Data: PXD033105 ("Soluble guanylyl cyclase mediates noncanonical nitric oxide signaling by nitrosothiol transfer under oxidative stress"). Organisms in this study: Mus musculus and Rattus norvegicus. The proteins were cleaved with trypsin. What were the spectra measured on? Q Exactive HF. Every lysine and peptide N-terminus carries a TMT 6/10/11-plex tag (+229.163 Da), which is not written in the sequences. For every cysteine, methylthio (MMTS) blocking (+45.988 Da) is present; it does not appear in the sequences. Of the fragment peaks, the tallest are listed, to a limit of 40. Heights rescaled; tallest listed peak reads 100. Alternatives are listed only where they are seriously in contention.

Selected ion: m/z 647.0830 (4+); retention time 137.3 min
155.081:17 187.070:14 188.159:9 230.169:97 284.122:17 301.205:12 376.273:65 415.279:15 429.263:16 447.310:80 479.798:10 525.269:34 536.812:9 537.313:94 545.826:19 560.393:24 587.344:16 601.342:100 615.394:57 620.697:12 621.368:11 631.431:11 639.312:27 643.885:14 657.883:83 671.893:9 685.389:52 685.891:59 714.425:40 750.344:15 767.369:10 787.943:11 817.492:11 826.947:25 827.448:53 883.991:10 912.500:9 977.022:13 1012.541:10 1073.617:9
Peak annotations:
y1 +K	376.273
y2 +C	525.269
y3 +N	639.312
y4 +Q	767.369
b3²⁺ +KLE	415.279
b4²⁺ +E	479.798
b5 +D	1073.617
b5²⁺	537.313
b6²⁺ +Q	601.342
b7²⁺ +I	657.883
b8²⁺ +I	714.425
b9²⁺ +M(ox)	787.943
y4-NH3	750.344
whole tag	230.169
Best candidate: KLEEDQIIM(ox)EDQNCK
Est. probability: 99%
Modified residues: oxidation on M9 | Calculated mass: 2584.3155 Da | Precursor error: -4.9 ppm | Matched intensity: 51% | Bond coverage: 11 of 14 | Precursor neutral mass: 2584.303 Da | Order taken from the database: K1-E3, E10-D11